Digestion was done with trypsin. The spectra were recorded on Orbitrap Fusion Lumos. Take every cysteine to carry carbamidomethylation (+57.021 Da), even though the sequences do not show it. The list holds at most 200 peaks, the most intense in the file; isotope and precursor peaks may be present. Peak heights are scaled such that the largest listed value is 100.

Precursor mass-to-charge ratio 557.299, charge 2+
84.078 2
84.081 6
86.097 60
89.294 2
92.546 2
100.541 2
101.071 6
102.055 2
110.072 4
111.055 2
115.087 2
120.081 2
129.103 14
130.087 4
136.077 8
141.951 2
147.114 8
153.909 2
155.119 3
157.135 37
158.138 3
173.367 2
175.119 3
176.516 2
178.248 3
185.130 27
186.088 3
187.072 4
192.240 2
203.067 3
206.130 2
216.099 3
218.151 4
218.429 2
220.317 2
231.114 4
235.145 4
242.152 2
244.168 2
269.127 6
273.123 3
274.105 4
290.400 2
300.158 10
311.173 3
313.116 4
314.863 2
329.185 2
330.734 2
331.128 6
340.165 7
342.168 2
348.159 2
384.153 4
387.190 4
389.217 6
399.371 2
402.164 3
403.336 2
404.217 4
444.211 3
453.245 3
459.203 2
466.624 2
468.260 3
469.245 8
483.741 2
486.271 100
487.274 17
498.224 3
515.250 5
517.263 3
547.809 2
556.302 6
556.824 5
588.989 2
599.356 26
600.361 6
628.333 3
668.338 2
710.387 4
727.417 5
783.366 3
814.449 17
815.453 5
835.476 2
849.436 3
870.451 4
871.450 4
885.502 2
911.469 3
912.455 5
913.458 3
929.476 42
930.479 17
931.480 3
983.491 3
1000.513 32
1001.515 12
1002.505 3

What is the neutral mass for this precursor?
1112.583 Da, which is the difference m/z − 1.00728 multiplied by 2.

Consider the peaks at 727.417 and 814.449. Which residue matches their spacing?
A difference of 87.032 is observed; it matches serine (S), residue mass 87.032.

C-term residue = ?
Lysine, symbol K.

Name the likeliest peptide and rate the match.
IADSQLPGNAK, 99%

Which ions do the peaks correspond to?
84.081 K-NH3 immonium, 86.097 L/I immonium, 101.071 Q immonium, 129.103 y1-H2O, 130.087 y1-NH3, 147.114 y1, 157.135 a2, 158.138 a2 13C, 185.130 b2, 186.088 internal NA, 187.072 internal AD, 203.067 internal DS, 216.099 internal SQ, 218.151 y2, 242.152 internal QL, 269.127 internal PGN, 274.105 internal ADS, 300.158 b3, 311.173 internal SQL-H2O, 313.116 internal DSQ-H2O, 329.185 internal SQL, 331.128 internal DSQ, 340.165 internal PGNA, 387.190 b4, 389.217 y4, 402.164 internal ADSQ, 444.211 internal DSQL, 469.245 y5-NH3, 486.271 y5, 487.274 y5 13C, 498.224 b5-NH3, 515.250 b5, 599.356 y6, 600.361 y6 13C, 628.333 b6, 710.387 y7-NH3, 727.417 y7, 814.449 y8, 815.453 y8 13C, 911.469 y9-H2O, 912.455 y9-NH3, 913.458 y9-NH3 13C, 929.476 y9, 930.479 y9 13C, 931.480 y9 13C2, 983.491 y10-NH3, 1000.513 y10, 1001.515 y10 13C